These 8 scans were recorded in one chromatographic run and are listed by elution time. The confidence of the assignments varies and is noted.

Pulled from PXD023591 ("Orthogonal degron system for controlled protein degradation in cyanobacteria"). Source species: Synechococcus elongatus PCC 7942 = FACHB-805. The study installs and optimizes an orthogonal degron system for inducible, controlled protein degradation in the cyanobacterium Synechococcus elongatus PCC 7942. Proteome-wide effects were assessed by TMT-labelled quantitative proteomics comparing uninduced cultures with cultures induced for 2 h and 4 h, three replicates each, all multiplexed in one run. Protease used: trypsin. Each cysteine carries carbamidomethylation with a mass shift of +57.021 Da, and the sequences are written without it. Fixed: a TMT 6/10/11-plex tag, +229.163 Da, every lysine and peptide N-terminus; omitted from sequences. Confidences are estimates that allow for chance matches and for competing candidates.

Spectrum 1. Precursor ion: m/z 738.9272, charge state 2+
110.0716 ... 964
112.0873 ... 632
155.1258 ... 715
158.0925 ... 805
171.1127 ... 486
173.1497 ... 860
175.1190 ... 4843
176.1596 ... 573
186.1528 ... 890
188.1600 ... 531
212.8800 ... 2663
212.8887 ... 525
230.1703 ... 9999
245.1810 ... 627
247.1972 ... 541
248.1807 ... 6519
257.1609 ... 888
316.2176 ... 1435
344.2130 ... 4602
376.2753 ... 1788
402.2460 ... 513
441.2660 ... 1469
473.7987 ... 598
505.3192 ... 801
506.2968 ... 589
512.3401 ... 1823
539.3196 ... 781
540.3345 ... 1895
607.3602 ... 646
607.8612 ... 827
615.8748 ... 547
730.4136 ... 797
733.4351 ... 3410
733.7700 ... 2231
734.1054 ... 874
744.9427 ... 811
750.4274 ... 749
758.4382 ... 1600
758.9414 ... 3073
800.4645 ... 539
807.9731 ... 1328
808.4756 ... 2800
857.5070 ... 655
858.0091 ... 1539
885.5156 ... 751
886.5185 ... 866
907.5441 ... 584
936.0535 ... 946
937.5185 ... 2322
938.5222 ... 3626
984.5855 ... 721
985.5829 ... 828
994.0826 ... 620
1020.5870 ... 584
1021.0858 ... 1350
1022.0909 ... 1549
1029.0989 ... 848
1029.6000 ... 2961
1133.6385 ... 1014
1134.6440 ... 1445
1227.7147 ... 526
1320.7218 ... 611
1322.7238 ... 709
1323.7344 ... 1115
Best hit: NPVPTSFEK, probability 99%
Elemental formula: C62[13C]8H111N13[15N]2O19
Cleavages seen: 5 of 8
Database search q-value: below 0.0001
Fragment ions:
intact tag: 230.1703
b1: 344.2130
y6: 937.5185
b3: 540.3345
a3: 512.3401
y1: 376.2753
b2: 441.2660
a1: 316.2176
y8: 1133.6385
y2: 505.3192
precursor-NH3²⁺: 730.4136

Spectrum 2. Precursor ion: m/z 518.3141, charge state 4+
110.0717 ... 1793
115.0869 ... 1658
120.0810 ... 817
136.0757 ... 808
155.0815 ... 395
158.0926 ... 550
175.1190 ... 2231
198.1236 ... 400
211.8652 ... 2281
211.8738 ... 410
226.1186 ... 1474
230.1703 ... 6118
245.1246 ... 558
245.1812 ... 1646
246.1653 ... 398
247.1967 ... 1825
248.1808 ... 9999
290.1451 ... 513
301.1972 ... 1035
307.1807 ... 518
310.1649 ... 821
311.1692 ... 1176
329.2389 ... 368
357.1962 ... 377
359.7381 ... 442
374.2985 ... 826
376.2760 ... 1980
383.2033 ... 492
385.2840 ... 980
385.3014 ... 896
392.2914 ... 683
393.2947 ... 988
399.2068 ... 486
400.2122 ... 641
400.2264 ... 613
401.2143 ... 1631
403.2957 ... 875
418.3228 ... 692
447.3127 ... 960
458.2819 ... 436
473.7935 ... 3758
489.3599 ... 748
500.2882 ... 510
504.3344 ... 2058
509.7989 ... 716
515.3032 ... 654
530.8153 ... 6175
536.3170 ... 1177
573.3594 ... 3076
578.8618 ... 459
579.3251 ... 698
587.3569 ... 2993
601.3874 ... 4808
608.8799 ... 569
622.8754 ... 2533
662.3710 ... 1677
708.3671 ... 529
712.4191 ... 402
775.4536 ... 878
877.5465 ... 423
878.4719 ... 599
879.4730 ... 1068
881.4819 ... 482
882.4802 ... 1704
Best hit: MKLDNLAPQPGAK, probability 99%
Elemental formula: C84[13C]12H163N20[15N]3O24S
Cleavages seen: 9 of 12
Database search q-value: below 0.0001
Fragment ions:
b5²⁺: 530.8153
intact tag: 230.1703
y4: 601.3874
b4²⁺: 473.7935
b6²⁺: 587.3569
b7²⁺: 622.8754
y3: 504.3344
y1: 376.2760
internal PGA: 226.1186
y4²⁺: 301.1972
y2: 447.3127
b2²⁺: 359.7381
y5-NH3: 712.4191
Another precursor seems to contribute: VEGFLSR/2 at m/z 518.80, with y1 175.1190, b2 458.2819, b3 515.3032, y5 579.3251, b4 662.3710, y6 708.3671, b5 775.4536

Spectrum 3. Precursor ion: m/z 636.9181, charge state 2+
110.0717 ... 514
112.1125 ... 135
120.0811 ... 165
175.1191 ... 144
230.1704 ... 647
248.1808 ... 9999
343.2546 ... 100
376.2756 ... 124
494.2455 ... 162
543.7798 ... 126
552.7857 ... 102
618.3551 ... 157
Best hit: LLVEAAAK, probability 90%
Elemental formula: C53[13C]8H107N11[15N]2O15
Cleavages seen: 2 of 7
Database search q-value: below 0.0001
Fragment ions:
intact tag: 230.1704
y1: 376.2756
b1: 343.2546

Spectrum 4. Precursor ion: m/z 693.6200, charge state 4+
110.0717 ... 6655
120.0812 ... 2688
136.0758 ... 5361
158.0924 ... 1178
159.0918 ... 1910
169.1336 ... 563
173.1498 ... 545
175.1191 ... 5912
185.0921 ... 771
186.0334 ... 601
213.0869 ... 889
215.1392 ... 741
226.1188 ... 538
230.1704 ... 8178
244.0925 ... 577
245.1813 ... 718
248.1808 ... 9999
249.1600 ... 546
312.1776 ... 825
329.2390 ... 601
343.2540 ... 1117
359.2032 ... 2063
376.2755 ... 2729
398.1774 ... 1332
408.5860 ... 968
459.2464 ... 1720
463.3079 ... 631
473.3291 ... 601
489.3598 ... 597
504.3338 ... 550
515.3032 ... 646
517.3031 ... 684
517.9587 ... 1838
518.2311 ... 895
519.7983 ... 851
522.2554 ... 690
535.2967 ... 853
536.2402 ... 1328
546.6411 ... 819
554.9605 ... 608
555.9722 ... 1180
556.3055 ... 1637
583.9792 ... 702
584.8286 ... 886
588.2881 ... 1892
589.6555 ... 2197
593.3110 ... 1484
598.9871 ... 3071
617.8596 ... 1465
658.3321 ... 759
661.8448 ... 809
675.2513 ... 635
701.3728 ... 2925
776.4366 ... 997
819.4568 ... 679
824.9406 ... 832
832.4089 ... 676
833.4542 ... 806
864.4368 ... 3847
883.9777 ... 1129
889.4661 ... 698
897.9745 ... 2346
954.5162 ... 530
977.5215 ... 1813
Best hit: LGDRDRLPVWNNELYLEFHR, probability 99%
Elemental formula: C123[13C]4H192N35[15N]O34
Cleavages seen: 11 of 19
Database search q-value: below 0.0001
Fragment ions:
intact tag: 230.1704
Imm-H: 110.0717
y1: 175.1191
Imm-Y: 136.0758
y6: 864.4368
b13³⁺: 598.9871
y5: 701.3728
Imm-F: 120.0812
b13²⁺: 897.9745
Imm-W: 159.0918
y4: 588.2881
b11³⁺: 517.9587
y7: 977.5215
y3: 459.2464
b12³⁺+i: 556.3055
b9-NH3²⁺: 617.8596
b12³⁺: 555.9722
y1-NH3: 158.0924
b1: 343.2540
b11²⁺: 776.4366
b7-NH3²⁺: 519.7983
b12-NH3²⁺: 824.9406
y2: 312.1776
b12²⁺: 833.4542
b13-NH3²⁺: 889.4661
b3: 515.3032
internal NE: 244.0925
b14²⁺: 954.5162

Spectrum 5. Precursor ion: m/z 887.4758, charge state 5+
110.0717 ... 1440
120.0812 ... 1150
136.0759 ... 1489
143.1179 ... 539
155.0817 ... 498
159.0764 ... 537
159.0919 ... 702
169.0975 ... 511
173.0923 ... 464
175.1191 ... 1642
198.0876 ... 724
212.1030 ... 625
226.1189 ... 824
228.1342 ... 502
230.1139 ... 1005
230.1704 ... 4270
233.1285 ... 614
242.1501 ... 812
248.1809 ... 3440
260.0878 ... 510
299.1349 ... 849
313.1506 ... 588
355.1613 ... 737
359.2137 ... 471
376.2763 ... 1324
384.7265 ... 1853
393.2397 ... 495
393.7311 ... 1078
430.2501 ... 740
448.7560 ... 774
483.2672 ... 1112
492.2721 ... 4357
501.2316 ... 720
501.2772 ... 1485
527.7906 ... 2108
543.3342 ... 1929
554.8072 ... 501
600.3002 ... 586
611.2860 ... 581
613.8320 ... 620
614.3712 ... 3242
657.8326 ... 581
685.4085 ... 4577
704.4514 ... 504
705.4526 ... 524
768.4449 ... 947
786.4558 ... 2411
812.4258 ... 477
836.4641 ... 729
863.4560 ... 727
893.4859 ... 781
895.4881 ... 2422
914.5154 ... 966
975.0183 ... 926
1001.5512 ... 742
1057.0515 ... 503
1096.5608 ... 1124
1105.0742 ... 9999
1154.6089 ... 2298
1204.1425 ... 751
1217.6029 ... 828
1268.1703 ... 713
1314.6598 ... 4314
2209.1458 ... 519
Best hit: EAIAATQSAATLGLNGSLQVVPYYNKPPQEGLYAHFR, probability 99%
Elemental formula: C196[13C]8H316N50[15N]2O58
Cleavages seen: 19 of 36
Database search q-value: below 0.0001
Fragment ions:
y16²⁺: 1105.0742
b5: 685.4085
y11: 1314.6598
intact tag: 230.1704
b4: 614.3712
internal PYYNK: 895.4881
b6: 786.4558
y17²⁺: 1154.6089
b3: 543.3342
y1: 175.1191
Imm-Y: 136.0759
Imm-H: 110.0717
Imm-F: 120.0812
y16-NH3²⁺: 1096.5608
internal TQ: 230.1139
b7: 914.5154
b6-H2O: 768.4449
y14²⁺: 975.0183
y10: 1217.6029
internal PQ: 226.1189
internal LQ: 242.1501
y13²⁺: 893.4859
y18²⁺: 1204.1425
b8: 1001.5512
b2: 430.2501
internal PQE: 355.1613
y12²⁺: 836.4641
y7: 863.4560
y19²⁺: 1268.1703
internal TQ-H2O: 212.1030
y10-H2O²⁺: 600.3002
y11²⁺: 657.8326
internal SA: 159.0764
y16: 2209.1458
internal LN: 228.1342
internal AT-H2O: 155.0817
b1: 359.2137
internal AT: 173.0923

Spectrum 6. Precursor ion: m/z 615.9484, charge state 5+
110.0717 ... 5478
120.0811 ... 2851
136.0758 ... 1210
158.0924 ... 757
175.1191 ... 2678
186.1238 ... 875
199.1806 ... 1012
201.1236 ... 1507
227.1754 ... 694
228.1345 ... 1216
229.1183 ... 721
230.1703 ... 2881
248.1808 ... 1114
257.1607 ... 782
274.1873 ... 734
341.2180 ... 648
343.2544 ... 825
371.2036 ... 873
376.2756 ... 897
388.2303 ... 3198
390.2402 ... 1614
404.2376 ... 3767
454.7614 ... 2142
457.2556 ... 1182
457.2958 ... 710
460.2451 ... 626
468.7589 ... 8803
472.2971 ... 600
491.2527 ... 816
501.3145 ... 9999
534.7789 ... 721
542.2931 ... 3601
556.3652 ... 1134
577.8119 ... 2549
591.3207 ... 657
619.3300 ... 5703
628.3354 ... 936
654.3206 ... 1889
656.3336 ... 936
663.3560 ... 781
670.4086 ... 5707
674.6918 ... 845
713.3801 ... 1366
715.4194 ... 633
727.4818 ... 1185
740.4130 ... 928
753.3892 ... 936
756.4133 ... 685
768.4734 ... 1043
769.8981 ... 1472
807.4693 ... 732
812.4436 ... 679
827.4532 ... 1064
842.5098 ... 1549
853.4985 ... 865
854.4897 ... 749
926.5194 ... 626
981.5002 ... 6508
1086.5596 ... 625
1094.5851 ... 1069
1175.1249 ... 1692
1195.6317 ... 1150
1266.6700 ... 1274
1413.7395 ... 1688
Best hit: IGGVNHEFATIPGVREDVLDILLNVR, probability 99%
Elemental formula: C135[13C]4H228N37[15N]O40
Cleavages seen: 17 of 25
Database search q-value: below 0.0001
Fragment ions:
y4: 501.3145
b7²⁺: 468.7589
b5: 670.4086
b10-H2O²⁺: 619.3300
Imm-H: 110.0717
b6²⁺: 404.2376
b8²⁺: 542.2931
y3: 388.2303
intact tag: 230.1703
Imm-F: 120.0811
y1: 175.1191
b9²⁺: 577.8119
internal PGVRED: 654.3206
b20²⁺: 1175.1249
y7: 842.5098
internal LD-CO: 201.1236
internal LN: 228.1345
y6: 727.4818
b4: 556.3652
internal IL-CO: 199.1806
b10²⁺: 628.3354
y3-NH3: 371.2036
b17³⁺: 674.6918
b1: 343.2544
y2-NH3: 257.1607
y1-NH3: 158.0924
y15²⁺: 854.4897
y2: 274.1873
b6: 807.4693
internal LD: 229.1183
b3: 457.2958
internal IL: 227.1754
internal LLN: 341.2180
b7-NH3²⁺: 460.2451

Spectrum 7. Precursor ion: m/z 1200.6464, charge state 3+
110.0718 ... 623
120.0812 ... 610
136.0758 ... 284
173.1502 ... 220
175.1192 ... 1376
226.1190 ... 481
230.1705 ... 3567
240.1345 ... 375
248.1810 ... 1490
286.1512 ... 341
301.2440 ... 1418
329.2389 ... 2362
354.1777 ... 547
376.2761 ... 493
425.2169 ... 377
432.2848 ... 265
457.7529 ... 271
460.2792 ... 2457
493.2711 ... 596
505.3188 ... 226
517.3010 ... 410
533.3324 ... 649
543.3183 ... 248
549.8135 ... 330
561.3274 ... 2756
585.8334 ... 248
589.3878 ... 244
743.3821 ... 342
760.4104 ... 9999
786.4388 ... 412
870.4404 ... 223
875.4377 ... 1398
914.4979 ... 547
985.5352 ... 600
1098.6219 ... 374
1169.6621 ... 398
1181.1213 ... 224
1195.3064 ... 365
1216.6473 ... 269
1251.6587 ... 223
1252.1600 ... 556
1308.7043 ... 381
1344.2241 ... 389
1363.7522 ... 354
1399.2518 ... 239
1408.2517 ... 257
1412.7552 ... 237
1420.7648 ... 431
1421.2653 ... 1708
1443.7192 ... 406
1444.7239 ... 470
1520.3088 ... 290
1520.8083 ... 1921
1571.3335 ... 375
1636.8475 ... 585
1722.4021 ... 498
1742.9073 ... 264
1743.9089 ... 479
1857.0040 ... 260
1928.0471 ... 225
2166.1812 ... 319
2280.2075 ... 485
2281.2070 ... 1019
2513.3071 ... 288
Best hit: VMTPQQAIAAGATYLVVGRPITAADDPAAAFQR, probability 90%
Elemental formula: C157[13C]4H260N43[15N]O47S
Cleavages seen: 12 of 32
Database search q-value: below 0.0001
Fragment ions:
y7: 760.4104
intact tag: 230.1705
b3: 561.3274
b2: 460.2792
b1: 329.2389
a1: 301.2440
y8: 875.4377
y1: 175.1192
a3: 533.3324
Imm-F: 120.0812
b7: 985.5352
y25²⁺+i: 1252.1600
b6: 914.4979
internal PQQ: 354.1777
internal PQ: 226.1190
y14+i: 1444.7239
b26²⁺: 1420.7648
b5: 786.4388
y14: 1443.7192
b9: 1169.6621
internal PQQA: 425.2169
internal PAA: 240.1345
b8: 1098.6219
y7-NH3: 743.3821
y2-NH3: 286.1512
y30²⁺: 1520.3088
Imm-Y: 136.0758
a2: 432.2848
b3-H2O: 543.3183
y25²⁺: 1251.6587

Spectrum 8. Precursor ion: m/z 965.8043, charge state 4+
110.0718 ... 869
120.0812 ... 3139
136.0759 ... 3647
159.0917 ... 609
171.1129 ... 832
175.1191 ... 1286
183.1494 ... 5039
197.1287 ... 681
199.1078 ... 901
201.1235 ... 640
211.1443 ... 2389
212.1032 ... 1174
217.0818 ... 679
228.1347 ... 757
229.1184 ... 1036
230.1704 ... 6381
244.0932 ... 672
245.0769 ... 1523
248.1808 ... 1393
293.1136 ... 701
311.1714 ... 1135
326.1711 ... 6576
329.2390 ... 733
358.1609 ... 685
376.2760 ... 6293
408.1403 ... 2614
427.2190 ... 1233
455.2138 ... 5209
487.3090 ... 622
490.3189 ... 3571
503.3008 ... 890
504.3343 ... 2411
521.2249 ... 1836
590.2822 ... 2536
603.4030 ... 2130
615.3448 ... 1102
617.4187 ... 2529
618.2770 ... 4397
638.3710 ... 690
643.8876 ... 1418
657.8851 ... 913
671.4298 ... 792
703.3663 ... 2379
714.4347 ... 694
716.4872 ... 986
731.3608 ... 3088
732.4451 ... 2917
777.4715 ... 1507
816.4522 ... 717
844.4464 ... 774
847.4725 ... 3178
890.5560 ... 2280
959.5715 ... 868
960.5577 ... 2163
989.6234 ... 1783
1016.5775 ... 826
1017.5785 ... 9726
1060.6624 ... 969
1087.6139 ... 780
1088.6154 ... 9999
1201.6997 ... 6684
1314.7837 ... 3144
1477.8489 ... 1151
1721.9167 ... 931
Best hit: LYDTVFEVVVFTIAIMGVRYLLANEPLSTK, probability 60%; alternatively another sequence or form, probability 40%
Fragment ions:
y8: 1088.6154
y7: 1017.5785
y9: 1201.6997
intact tag: 230.1704
y1: 376.2760
Imm-Y: 136.0759
y10: 1314.7837
Imm-F: 120.0812
internal EPLS: 427.2190
y11: 1477.8489